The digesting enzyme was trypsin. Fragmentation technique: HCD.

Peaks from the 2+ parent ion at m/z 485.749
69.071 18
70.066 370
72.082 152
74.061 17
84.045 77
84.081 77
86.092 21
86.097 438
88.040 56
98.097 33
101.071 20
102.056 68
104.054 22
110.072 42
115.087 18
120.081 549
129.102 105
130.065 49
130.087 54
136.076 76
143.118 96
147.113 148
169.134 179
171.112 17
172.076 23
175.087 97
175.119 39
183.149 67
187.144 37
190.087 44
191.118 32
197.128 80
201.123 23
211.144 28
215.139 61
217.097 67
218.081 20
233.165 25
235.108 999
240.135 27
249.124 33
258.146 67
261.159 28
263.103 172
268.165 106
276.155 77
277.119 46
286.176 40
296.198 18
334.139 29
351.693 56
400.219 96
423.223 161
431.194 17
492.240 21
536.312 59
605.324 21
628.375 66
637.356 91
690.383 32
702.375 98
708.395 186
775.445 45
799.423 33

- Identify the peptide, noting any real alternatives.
  DFATIFEK
Estimated probability: 99%
Lower-ranked matches: none

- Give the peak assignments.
  74.061	immonium T
84.045	immonium E-H2O
84.081	immonium K-NH3
86.097	immonium L/I
88.040	a1
102.056	immonium E
120.081	immonium F
129.102	y1-H2O
130.087	y1-NH3
147.113	y1
187.144	internal TI-CO
197.128	internal TI-H2O
215.139	internal TI
233.165	internal IF-CO
235.108	a2
249.124	internal FE-CO
258.146	y2-H2O
261.159	internal IF
263.103	b2
268.165	internal ATI-H2O
276.155	y2
277.119	internal FE
286.176	internal ATI
334.139	b3
423.223	y3
536.312	y4
637.356	y5
690.383	y6-H2O
708.395	y6